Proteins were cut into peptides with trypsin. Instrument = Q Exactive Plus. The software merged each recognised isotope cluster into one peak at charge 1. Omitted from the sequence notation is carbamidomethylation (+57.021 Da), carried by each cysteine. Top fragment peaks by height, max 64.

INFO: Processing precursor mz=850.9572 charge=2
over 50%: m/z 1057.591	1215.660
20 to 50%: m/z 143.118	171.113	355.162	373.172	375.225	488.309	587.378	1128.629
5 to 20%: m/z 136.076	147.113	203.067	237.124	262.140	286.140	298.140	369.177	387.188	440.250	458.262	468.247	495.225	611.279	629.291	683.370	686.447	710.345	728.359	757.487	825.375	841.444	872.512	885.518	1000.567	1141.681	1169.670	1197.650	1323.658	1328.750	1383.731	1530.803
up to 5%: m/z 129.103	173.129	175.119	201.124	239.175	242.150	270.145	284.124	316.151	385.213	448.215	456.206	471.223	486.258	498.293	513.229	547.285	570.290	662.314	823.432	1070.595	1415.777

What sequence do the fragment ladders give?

Precursor neutral mass is 1699.900 Da (m/z 850.9572, charge state 2+).

Reading from the C-terminal end, the y series starts at water plus a proton (19.018):
y1 147.113: +128.095 = K
y2 262.140: +115.027 = D
y3 375.225: +113.085 = L/I
y4 488.309: +113.084 = L/I
y5 587.378: +99.069 = V
y6 686.447: +99.069 = V
y7 757.487: +71.040 = A
y8 872.512: +115.025 = D
y9 1000.567: +128.055 = Q
y10 1057.591: +57.024 = G
y11 1128.629: +71.038 = A
y12 1215.660: +87.031 = S
y13 1328.750: +113.090 = L/I
y14 1415.777: +87.027 = S
y15 1530.803: +115.026 = D
Last y ion to MH+: 170.10 = possibly A + V, or G + L/I (order not shown)

Take a proton (1.007) as the start and read the b series from the N-terminus:
b2 171.113: +170.106 = possibly A + V, or G + L/I (order not shown)
b3 286.140: +115.027 = D
b4 373.172: +87.032 = S
b5 486.258: +113.086 = L/I

Sequence with mass gaps: <gap 170.106>DSLSAGQDAVVLLDK. L = Leu or Ile.

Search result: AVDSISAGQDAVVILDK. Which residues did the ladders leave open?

AV weighs 170.106, for the gap of 170.106.
Its calculated mass is 1699.899 Da, and the precursor gives 1699.900.

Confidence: confident, 99%
Matched peaks:
y1+ 147.113
y2+ 262.140
y3+ 375.225
y4+ 488.309
y5+ 587.378
y6+ 686.447
y7+ 757.487
y8+ 872.512
y9+ 1000.567
y10+ 1057.591
y11+ 1128.629
y12+ 1215.660
y13+ 1328.750
y14+ 1415.777
y15+ 1530.803
b2+ 171.113
b3+ 286.140
b4+ 373.172
b5+ 486.258
y1-H2O+ 129.103
y12-H2O+ 1197.650
b4-H2O+ 355.162
b5-H2O+ 468.247
a2+ 143.118
a5+ 458.262
int(SI-CO) 173.129
int(SI) 201.124
int(DS) 203.067
int(DSI-H2O) 298.140
int(DSI) 316.151